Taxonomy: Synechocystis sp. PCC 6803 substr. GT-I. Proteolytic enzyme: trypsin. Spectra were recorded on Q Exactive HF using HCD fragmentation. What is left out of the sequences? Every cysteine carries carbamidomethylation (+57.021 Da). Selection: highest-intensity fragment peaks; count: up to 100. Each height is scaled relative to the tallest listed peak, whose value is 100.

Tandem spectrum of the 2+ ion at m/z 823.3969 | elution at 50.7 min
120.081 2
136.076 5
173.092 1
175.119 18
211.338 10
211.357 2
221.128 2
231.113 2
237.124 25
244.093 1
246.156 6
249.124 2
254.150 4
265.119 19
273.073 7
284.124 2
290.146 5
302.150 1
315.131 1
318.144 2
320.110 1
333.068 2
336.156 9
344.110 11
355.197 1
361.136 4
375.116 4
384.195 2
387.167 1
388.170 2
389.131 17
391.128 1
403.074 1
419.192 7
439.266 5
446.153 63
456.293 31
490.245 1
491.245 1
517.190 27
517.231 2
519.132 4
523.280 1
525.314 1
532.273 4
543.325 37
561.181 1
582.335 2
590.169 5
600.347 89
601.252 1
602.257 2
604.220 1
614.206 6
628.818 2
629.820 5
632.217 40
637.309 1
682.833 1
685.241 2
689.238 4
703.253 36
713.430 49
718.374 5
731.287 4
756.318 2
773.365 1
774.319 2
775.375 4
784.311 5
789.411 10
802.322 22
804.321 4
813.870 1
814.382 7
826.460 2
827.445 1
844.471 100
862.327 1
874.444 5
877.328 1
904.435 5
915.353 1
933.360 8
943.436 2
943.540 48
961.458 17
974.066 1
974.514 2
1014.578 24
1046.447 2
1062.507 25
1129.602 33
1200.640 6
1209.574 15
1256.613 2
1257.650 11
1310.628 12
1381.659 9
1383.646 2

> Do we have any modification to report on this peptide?
Nope.

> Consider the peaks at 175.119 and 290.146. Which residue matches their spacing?
Delta = 115.027; match: aspartate (D) (residue mass 115.027).

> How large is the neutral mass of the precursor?
1644.779 Da, where the mass equals 2 times (m/z − 1.00728).

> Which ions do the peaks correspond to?
y(1) +R 175.119, y(2) +D 290.146, y(3) +E 419.192, y(4) +L 532.273, y(6) +SV 718.374, y(7) +A 789.411, y(8) +D 904.435, y(9) +G 961.458, y(10) +T 1062.507, y(11) +F 1209.574, y(12) +T 1310.628, y(13) +A 1381.659, b(2) +TY 265.119, b(3) +A 336.156, b(3)-18 318.144, a(2) 237.124, precursor-18^2+ 814.382, internal-GDA 244.093, F immonium 120.081, Y immonium 136.076

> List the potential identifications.
TYATFTGDASVLEDR
Certainty: very likely
Runners-up: none in contention

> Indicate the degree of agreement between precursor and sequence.
The deviation from the calculated m/z of 823.3888 is +9.8 ppm.